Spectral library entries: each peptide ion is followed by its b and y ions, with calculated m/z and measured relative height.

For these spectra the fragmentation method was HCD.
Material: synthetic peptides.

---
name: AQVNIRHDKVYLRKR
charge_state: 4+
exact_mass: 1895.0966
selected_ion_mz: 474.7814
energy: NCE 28
MZ: [566.341, 533.318, 609.027, 200.103, 481.817, 175.119, 495.304, 457.609, 539.330, 574.669, 607.859]
relInt: [100, 19, 16, 13, 7, 2, 2, 1, 1, 1, 1]
annotation: ["y13+++", "y12+++", "y14+++", "b2", "y7++", "y1", "y11+++", "y10+++", "y8++", "b14+++", "y9++"]

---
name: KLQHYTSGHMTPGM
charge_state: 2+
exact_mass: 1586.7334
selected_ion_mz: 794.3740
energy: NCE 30
MZ: [304.133, 642.811, 526.767, 405.180, 1284.615, 592.287, 1183.568, 1052.527, 507.304, 670.367, 719.848, 370.245, 207.080, 1081.444, 1218.503, 691.338, 730.326, 771.415, 915.468, 918.381, 242.186, 673.280, 817.333, 858.447, 673.784]
relInt: [100, 33, 24, 21, 19, 18, 12, 8, 7, 7, 6, 5, 4, 4, 4, 3, 3, 3, 3, 3, 2, 2, 2, 2, 1]
annotation: ["y3", "b11++", "b9++", "y4", "b11", "b10++", "b10", "b9", "b4", "b5", "b13++", "b3", "y2", "y10", "y11", "b12++", "y13++", "b6", "b8", "y9", "b2", "y6", "y8", "b7", "y12++"]

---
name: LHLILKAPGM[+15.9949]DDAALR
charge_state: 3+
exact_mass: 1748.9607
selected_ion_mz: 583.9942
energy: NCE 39
MZ: [251.150, 364.234, 430.277, 961.441, 481.224, 175.119, 545.304, 660.331, 864.388, 477.318, 1032.478, 359.240, 516.743, 580.790, 590.402, 288.203, 789.535, 807.367, 1160.573, 750.416, 1273.657]
relInt: [100, 42, 29, 25, 24, 19, 19, 11, 11, 10, 10, 4, 4, 3, 3, 2, 2, 2, 2, 1, 1]
annotation: ["b2", "b3", "y4", "y9", "y9++", "y1", "y5", "y6", "y8", "b4", "y10", "y3", "y10++", "y11++", "b5", "y2", "b7", "y7", "y11", "y14++", "y12"]

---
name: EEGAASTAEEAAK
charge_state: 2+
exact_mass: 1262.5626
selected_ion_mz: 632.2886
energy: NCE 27
MZ: [806.389, 877.426, 1005.485, 719.357, 618.309, 259.092, 547.272, 316.114, 289.187, 387.151, 418.230, 948.463, 218.150, 147.113, 458.188, 503.246, 567.767, 439.217]
relInt: [100, 79, 49, 43, 26, 22, 11, 9, 8, 8, 8, 8, 6, 5, 5, 2, 2, 1]
annotation: ["y8", "y9", "y11", "y7", "y6", "b2", "y5", "b3", "y3", "b4", "y4", "y10", "y2", "y1", "b5", "y11++", "y12++", "y9++"]

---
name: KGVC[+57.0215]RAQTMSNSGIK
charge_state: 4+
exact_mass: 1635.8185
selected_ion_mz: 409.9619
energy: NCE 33
MZ: [451.237, 400.713, 605.325, 404.250, 147.113, 317.218, 518.293, 336.684, 260.197, 516.758, 301.166, 560.273, 617.295, 800.420, 202.629, 186.124, 285.192, 601.324, 736.366, 901.467]
relInt: [100, 67, 57, 49, 46, 35, 24, 22, 16, 14, 12, 10, 10, 6, 5, 3, 3, 2, 2, 2]
annotation: ["b8++", "b7++", "y6", "y4", "y1", "y3", "y5", "b6++", "y2", "b9++", "b5++", "b10++", "b11++", "b7", "y4++", "b2", "b3", "b5", "y7", "b8"]

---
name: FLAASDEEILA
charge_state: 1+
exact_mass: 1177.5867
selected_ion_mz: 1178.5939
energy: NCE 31
MZ: [863.378, 332.197, 261.160, 605.293, 734.336, 403.234, 976.462]
relInt: [100, 81, 40, 39, 39, 36, 25]
annotation: ["b8", "b3", "b2", "b6", "b7", "b4", "b9"]